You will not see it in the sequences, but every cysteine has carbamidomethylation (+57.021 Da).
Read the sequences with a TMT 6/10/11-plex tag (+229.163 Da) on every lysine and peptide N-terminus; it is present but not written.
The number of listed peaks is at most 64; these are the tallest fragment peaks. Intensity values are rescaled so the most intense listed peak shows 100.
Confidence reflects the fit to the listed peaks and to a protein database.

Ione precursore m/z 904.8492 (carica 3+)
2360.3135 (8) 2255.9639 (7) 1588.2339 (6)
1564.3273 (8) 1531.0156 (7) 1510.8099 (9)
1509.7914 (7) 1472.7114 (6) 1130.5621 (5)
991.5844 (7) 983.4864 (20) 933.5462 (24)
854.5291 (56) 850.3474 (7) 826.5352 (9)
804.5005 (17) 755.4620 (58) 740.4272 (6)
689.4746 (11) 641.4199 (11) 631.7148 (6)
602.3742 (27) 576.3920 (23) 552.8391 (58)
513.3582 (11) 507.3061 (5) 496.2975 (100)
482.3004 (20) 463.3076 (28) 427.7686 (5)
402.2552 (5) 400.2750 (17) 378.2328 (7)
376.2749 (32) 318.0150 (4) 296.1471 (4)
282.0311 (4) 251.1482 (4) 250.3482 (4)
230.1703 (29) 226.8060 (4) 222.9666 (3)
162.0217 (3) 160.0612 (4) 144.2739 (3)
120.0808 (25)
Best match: GLLQNVHLVFENSVEDILSK 99%
Modifications: only the fixed ones
Elemental formula: C117[13C]8H204N28[15N]2O36
Mass error: -0.2 ppm
Intensity explained: 77%
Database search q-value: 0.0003
Protein match: Thrombospondin-2 (THBS2, P35442)
Location: 204-223
Annotated peaks:
120.0808  Imm-F
230.1703  tag ion
251.1482  internal HL
376.2749  y1
400.2750  b2
463.3076  y2
496.2975  b7²⁺
513.3582  b3
552.8391  b8²⁺
576.3920  y3
602.3742  b9²⁺
641.4199  b4
689.4746  y4
740.4272  b11²⁺
755.4620  b5
804.5005  y5
826.5352  a6
854.5291  b6
933.5462  y6
991.5844  b7
1509.7914  y11

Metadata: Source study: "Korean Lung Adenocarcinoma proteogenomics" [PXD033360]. Organism of origin: Homo sapiens. The peptides result from digestion with trypsin. Spectra were acquired by HCD fragmentation; the instrument was Q Exactive.